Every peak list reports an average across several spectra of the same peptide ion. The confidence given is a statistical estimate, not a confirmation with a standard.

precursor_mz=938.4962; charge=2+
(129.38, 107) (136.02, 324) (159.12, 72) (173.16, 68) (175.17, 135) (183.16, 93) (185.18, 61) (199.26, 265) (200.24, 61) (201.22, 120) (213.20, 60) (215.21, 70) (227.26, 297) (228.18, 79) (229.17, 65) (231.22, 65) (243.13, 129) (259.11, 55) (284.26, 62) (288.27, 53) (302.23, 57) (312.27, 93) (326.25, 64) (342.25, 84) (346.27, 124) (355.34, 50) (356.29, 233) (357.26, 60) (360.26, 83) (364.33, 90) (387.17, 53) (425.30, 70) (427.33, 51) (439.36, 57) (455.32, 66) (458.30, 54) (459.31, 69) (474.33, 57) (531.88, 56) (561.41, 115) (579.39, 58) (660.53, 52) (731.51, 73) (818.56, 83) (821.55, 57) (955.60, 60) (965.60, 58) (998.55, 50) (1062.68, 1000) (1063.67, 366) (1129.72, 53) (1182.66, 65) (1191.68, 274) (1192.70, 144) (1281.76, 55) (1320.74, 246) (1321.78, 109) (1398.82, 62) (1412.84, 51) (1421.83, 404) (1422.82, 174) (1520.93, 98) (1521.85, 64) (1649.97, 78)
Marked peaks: y1 +R 175.17; y2 +I 288.27; y3 +W 474.33; y4 +S 561.41; y5 +V 660.53; y6 +A 731.51; y7 +S 818.56; y8 +F 965.60; y9 +P 1062.68; y9++ 531.88; y10 +E 1191.68; y11 +E 1320.74; y12 +T 1421.83; y13 +V 1520.93; y14 +E 1649.97; b2 +IL 227.26; b3 +E 356.29; b4 +V 455.32; a2 199.26; a4 427.33; imm(W) 159.12; b3 iso1 357.26; y9 iso1 1063.67; y10 iso1 1192.70; y11 iso1 1321.78; y12 iso1 1422.82; y13 iso1 1521.85
Sequence: ILEVTEEPFSAVSWIR [confident]
Modified residues: none
Formula: C87H134N20O26
Theoretical neutral mass: 1874.9778 Da
Backbone bonds with an ion: 14 of 15
Residues the ladder does not order: none

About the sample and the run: organism=Zea mays. The data were collected using HCD fragmentation. Fragment m/z values are accurate only to about 0.5.